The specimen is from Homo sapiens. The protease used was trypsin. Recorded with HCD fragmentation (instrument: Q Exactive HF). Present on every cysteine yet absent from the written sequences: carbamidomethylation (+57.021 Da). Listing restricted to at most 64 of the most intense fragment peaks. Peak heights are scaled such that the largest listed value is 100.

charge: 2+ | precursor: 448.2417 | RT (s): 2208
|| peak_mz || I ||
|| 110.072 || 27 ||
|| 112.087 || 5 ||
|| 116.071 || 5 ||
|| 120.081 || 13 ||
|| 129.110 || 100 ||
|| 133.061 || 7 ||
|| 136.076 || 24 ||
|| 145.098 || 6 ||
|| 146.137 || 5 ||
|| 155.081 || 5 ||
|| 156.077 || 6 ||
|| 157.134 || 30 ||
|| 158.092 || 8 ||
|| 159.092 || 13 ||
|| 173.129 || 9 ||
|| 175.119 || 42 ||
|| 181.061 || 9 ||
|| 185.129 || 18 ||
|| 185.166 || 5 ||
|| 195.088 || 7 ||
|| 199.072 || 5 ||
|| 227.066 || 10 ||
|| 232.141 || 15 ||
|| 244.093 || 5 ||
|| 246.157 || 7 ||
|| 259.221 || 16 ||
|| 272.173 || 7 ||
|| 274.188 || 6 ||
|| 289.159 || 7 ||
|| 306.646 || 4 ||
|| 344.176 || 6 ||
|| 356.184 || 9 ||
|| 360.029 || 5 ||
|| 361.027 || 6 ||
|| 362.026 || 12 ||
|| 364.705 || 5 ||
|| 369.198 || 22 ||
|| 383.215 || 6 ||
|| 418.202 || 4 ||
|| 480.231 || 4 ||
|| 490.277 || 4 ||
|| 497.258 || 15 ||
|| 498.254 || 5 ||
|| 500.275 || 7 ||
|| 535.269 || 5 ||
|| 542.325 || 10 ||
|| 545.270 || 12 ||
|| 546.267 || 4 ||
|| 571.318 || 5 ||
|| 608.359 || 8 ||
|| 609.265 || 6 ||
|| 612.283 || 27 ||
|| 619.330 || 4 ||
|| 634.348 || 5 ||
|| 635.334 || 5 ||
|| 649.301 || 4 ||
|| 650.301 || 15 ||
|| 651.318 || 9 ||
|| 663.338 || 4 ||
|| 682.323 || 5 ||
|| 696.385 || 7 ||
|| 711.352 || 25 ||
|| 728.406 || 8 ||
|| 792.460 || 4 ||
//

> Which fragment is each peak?
immonium H (110.07), immonium R-NH3 (112.09), a2 (157.13), y1-NH3 (158.09), y1 (175.12), b2 (185.13), y2 (232.14), y5++ (306.65), y6++ (356.18), y3 (369.20), y4-NH3 (480.23), y4 (497.26), y5 (612.28), y6 (711.35)

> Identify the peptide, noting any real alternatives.
ALVDQHGR [almost certain, 99%]

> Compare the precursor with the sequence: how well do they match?
By calculation the m/z is 448.2409, which means an error of +1.9 ppm.

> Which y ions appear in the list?
y1, y2, y3, y4, y5 and y6.